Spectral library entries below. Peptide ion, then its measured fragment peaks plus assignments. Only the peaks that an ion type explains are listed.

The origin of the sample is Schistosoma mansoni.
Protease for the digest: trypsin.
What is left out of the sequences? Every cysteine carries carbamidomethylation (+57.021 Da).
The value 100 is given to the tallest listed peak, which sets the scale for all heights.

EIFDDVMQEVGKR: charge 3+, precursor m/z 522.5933
1176.571:3(y10) 1061.539:6(y9) 847.445:49(y7) 716.407:33(y6) 588.347:21(y5)
459.304:10(y4) 378.130:17(int(FDD)) 360.236:7(y3) 330.130:6(int(DDV)) 263.103:8(int(FD))
261.158:3(int(IF)) 258.109:1(int(QE)) 243.134:2(b2) 235.107:6(int(FD-CO)) 231.061:6(int(DD))
229.119:1(int(EV)) 225.124:2(b2-H2O) 215.139:29(a2) 215.103:2(int(DV)) 187.108:8(int(DV-CO))
175.119:15(y1) 120.081:100(imm F)
Match probability: 0.99